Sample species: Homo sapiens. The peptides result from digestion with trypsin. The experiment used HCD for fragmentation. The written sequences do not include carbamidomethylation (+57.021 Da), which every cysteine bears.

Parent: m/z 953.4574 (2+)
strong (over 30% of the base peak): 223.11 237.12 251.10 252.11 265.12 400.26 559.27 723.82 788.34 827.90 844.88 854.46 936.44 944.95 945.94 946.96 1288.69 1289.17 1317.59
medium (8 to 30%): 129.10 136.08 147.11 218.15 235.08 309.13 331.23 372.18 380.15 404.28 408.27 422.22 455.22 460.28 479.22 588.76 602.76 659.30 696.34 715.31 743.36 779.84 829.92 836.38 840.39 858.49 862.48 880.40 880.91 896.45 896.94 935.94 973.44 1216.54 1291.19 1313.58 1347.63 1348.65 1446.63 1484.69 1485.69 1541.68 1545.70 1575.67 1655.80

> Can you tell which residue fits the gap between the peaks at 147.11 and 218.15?
The spacing comes out at 71.04. That corresponds to alanine (A), residue mass 71.04.

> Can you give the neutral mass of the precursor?
Result 1904.900 Da; calc: (m/z − 1.00728) × 2.

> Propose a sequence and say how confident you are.
NHGLHHCNSFLEELAK
Estimated confidence: 0.99
Next best: nothing close

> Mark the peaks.
129.10 [y1-H2O], 147.11 [y1], 218.15 [y2], 235.08 [b2-NH3], 252.11 [b2], 309.13 [b3], 331.23 [y3], 372.18 [internal LEE], 422.22 [b4], 460.28 [y4], 559.27 [b5], 602.76 [b10²⁺], 659.30 [b11²⁺], 696.34 [b6], 715.31 [b12-NH3²⁺], 723.82 [b12²⁺], 779.84 [b13-NH3²⁺], 788.34 [b13²⁺], 827.90 [y14²⁺], 836.38 [b14-NH3²⁺], 844.88 [b14²⁺], 880.40 [b15²⁺], 880.91 [b15²⁺+i], 896.45 [y15²⁺], 944.95 [p-NH3²⁺], 1317.59 [b11], 1347.63 [y11], 1446.63 [b12], 1484.69 [y12], 1485.69 [y12+i], 1575.67 [b13]

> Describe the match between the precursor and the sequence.
Calculation gives m/z 953.4549, hence an error of +2.7 ppm.